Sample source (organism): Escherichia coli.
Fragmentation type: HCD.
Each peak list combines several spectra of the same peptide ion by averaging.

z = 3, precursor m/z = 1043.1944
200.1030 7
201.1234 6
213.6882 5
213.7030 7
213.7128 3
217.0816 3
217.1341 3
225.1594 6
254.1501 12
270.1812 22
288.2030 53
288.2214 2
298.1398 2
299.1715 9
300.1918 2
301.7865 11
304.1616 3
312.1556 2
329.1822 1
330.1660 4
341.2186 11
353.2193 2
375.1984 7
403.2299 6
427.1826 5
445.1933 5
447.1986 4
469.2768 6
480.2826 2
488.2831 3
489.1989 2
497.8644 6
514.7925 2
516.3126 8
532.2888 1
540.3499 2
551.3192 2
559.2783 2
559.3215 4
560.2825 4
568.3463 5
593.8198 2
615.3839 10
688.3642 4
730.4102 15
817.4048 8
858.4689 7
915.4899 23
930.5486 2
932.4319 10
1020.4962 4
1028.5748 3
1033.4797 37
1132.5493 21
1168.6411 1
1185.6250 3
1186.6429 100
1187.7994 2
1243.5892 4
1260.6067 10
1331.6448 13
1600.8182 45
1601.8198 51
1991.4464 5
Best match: AKLT[Phospho]LNGDT[Phospho]AVELDVLKGTLGQDVIDIR - 80%; alternatively AKLT[Phospho]LNGDTAVELDVLKGT[Phospho]LGQDVIDIR - 10%
Localization is not certain.
Source protein: Citrate synthase (gltA, P0ABH7)
Residues: 6-33
Protein's organism: Escherichia coli
Peak annotations, taking the likeliest candidate:
288.2030 y2
299.1715 LGQ internal
304.1616 b5^2
329.1822 GTLG internal
403.2299 y3
514.7925 y9^2
516.3126 y4
593.8198 y11^2
615.3839 y5
730.4102 y6
858.4689 y7
915.4899 y8
1028.5748 y9
1168.6411 y11-18
1186.6429 y11